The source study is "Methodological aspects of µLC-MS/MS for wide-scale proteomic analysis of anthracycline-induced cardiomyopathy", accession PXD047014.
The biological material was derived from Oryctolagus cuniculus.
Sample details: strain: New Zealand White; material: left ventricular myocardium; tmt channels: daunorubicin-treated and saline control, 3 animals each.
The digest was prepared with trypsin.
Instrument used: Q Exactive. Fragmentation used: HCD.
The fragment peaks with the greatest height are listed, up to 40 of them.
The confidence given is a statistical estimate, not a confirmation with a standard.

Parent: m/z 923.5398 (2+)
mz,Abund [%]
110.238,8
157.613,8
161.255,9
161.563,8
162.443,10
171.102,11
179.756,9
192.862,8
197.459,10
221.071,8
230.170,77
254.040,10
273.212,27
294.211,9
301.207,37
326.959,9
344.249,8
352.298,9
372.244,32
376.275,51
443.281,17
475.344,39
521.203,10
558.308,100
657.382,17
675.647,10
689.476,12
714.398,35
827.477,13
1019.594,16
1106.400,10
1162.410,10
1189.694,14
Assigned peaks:
558.308 → b4+
230.170 → whole tag
376.275 → y1+
475.344 → y2+
301.207 → b1+
714.398 → b6+
372.244 → b2+
273.212 → a1+
443.281 → b3+
657.382 → b5+
1019.594 → y7+
1189.694 → y9+
827.477 → b7+
689.476 → y4+
344.249 → a2+
Hits:
- [TMT6plex]-AAADVGINSETIVK[TMT6plex], secure, 99%
Formula: C75[13C]8H142N18[15N]2O26
Calculated monoisotopic mass: 1845.0613 Da
Precursor mass error: +2.0 ppm
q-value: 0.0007
Protein: Uncharacterized protein (MTHFD2, G1SNF2)
Location: 91-104
Residues the ladder does not order: N8-E10, T11-I12